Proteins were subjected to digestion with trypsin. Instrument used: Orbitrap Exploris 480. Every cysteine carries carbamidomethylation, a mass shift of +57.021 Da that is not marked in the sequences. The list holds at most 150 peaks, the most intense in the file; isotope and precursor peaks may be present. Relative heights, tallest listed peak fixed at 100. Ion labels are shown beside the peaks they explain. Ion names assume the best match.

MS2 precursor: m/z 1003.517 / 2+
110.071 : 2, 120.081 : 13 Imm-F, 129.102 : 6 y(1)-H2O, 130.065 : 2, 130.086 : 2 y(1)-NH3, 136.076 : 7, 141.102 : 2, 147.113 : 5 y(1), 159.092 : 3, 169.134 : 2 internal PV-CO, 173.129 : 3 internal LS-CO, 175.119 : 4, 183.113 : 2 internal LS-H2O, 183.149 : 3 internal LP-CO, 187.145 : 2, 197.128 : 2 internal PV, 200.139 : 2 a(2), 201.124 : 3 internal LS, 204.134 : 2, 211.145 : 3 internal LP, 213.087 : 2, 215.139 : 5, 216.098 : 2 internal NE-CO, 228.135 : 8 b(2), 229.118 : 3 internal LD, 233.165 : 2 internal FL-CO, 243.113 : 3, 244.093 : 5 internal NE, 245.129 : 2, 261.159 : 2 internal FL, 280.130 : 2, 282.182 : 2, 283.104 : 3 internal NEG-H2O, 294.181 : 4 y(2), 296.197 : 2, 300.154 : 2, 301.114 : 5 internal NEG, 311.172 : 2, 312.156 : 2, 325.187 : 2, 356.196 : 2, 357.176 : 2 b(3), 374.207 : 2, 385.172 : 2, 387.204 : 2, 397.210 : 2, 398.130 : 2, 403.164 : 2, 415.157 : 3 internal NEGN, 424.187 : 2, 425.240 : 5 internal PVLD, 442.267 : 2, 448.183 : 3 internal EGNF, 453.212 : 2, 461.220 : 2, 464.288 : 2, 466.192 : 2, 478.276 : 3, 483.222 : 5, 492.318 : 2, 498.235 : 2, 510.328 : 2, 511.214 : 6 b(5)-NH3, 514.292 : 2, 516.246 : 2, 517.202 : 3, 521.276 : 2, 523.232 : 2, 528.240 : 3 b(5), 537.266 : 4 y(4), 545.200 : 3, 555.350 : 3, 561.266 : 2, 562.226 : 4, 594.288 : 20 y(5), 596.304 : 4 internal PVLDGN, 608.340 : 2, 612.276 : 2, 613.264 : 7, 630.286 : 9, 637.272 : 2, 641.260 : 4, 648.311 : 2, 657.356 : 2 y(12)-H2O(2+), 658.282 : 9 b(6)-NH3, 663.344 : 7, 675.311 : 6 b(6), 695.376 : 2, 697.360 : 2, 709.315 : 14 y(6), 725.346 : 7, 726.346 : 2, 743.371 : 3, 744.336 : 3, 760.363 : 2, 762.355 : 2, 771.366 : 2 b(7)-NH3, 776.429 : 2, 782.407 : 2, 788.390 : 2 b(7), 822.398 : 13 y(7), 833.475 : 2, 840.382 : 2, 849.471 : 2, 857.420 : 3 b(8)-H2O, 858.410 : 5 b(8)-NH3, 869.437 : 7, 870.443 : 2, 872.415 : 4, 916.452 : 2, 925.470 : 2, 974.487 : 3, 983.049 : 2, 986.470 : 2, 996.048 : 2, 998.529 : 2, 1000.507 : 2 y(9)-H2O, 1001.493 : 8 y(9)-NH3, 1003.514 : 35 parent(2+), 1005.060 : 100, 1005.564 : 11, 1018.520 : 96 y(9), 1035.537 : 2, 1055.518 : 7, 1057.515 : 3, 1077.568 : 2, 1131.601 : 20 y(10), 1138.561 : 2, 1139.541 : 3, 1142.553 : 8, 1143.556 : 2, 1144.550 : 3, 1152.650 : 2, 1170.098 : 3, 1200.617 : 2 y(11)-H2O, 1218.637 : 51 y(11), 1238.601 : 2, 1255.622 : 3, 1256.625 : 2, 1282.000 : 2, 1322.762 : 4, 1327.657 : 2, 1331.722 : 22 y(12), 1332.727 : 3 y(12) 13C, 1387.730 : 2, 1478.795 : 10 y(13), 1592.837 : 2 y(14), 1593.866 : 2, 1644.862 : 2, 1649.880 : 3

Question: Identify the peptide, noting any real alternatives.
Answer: INEGNFLSLPVLDGNEFK
Probability: 99%
Could also be: n/a

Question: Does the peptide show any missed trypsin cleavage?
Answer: None.

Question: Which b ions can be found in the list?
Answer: b2, b3, b5, b6 and b7.

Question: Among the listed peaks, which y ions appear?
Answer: y1, y2, y4, y5, y6, y7, y9, y10, y11, y12, y13 and y14.